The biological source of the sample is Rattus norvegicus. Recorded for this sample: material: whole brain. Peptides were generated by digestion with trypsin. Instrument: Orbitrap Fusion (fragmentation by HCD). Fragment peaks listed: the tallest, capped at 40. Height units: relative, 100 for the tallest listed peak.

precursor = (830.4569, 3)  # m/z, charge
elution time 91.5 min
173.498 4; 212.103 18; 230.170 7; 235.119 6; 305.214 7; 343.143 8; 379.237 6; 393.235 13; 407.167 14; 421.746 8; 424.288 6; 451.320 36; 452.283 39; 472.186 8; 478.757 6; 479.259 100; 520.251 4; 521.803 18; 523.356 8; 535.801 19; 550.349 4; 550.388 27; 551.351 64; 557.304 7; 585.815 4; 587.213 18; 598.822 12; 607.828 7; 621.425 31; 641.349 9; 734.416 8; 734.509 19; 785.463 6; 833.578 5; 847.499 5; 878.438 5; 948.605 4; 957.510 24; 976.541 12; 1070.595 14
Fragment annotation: 451.320 y1, 550.388 y2, 621.425 y3, 734.509 y4, 833.578 y5, 948.605 y6, 452.283 b1, 551.351 b2, 785.463 b4, 393.235 b4(2+), 421.746 b5(2+), 957.510 b6, 479.259 b6(2+), 1070.595 b7, 535.801 b7(2+), 641.349 b9(2+), 878.438 b13(2+), 424.288 a1, 523.356 a2, 212.103 internal-PN, 235.119 internal-PH, 343.143 internal-PNM, 407.167 internal-PHGD, 472.186 internal-PNME, 520.251 internal-PHGDI, 587.213 internal-PNMED, 305.214 intact tag
Ranked matches:
* [TMTpro]-FVPHGDIPNMEDVLAVK[TMTpro] | 90%
Modifications: a TMTpro tag on the N-terminus and a TMTpro tag on K17
Theoretical neutral mass: 2488.3645 Da
Precursor mass error: -6.3 ppm
Cleavages seen: 13 of 16
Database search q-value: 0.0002
Order not shown by the fragments: P3-H4, P8-N9, M10-E11